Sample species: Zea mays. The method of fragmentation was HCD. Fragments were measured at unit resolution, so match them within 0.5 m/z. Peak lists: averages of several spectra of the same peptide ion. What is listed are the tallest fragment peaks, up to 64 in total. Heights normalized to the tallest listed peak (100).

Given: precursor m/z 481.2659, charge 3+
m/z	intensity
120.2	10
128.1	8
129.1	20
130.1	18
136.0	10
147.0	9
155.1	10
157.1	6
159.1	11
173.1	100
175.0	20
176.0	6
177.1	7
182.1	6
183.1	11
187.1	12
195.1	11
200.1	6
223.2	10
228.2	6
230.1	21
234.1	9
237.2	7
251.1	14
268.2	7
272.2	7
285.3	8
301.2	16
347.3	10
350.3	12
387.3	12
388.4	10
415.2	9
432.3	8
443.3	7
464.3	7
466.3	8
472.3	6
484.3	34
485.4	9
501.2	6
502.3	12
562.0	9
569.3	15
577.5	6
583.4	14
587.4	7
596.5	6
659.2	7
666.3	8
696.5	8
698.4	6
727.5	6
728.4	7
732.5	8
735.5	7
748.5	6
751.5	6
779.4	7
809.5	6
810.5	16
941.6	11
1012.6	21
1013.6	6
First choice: TVTQAMNIVHISK (0.99)
PTMs: none
Formula: C62H108N18O19S
Fragment assignments:
120.2	10	unknown
128.1	8	unknown
129.1	20	y1-H2O
130.1	18	unknown
136.0	10	unknown
147.0	9	y1
155.1	10	unknown
157.1	6	unknown
159.1	11	unknown
173.1	100	a2
175.0	20	unknown
176.0	6	unknown
177.1	7	unknown
182.1	6	unknown
183.1	11	b2-H2O
187.1	12	unknown
195.1	11	unknown
200.1	6	unknown
223.2	10	unknown
228.2	6	unknown
230.1	21	unknown
234.1	9	y2
237.2	7	unknown
251.1	14	unknown
268.2	7	unknown
272.2	7	unknown
285.3	8	unknown
301.2	16	unknown
347.3	10	y3
350.3	12	unknown
387.3	12	unknown
388.4	10	unknown
415.2	9	unknown
432.3	8	unknown
443.3	7	unknown
464.3	7	unknown
466.3	8	y4-H2O
472.3	6	unknown
484.3	34	y4
485.4	9	y4+i
501.2	6	b5
502.3	12	unknown
562.0	9	y10-H2O(2+)
569.3	15	unknown
577.5	6	unknown
583.4	14	y5
587.4	7	unknown
596.5	6	unknown
659.2	7	unknown
666.3	8	unknown
696.5	8	y6
698.4	6	unknown
727.5	6	unknown
728.4	7	b7-H2O
732.5	8	unknown
735.5	7	unknown
748.5	6	unknown
751.5	6	unknown
779.4	7	unknown
809.5	6	unknown
810.5	16	y7
941.6	11	y8
1012.6	21	y9
1013.6	6	y9+i